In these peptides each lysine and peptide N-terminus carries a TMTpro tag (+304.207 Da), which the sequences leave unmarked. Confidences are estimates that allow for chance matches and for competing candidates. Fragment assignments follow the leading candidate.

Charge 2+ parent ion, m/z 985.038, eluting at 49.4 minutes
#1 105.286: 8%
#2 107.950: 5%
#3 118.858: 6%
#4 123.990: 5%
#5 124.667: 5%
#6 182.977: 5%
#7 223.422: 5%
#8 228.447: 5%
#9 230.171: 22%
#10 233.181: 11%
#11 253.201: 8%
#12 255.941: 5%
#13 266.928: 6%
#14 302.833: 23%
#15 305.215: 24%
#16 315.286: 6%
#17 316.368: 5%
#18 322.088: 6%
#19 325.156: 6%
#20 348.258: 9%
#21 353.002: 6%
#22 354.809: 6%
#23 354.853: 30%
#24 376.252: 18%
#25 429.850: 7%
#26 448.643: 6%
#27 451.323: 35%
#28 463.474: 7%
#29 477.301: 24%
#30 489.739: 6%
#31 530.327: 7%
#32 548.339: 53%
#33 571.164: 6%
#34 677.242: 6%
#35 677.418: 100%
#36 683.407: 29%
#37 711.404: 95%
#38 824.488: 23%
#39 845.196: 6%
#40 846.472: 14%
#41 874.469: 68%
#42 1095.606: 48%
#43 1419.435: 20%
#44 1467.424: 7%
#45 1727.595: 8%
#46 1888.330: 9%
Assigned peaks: 451.323 [y1], 677.418 [y3], 824.488 [y4], 1095.606 [y7], 376.252 [b1], 477.301 [b2], 548.339 [b3], 711.404 [b4], 874.469 [b5], 530.327 [b3-H2O], 348.258 [a1], 683.407 [a4], 846.472 [a5], 305.215 [tag ion]
Candidate sequences:
- ATAYYPSSFPEK 99%
Molecular formula: C80[13C]14H139N15[15N]4O26
Monoisotopic mass: 1968.0490 Da
Bonds covered: 8 of 11
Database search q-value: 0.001
Precursor neutral mass: 1968.061 Da
Order not fixed by the main ion series: P6-S8, P10-E11

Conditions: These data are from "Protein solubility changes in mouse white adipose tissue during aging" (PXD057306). Sample: Mus musculus. Experimental condition: run type: fraction series; material: white adipose tissue; fraction: basic pH reverse phase fraction 34. Protease: trypsin. Instrument: Q Exactive HF, HCD.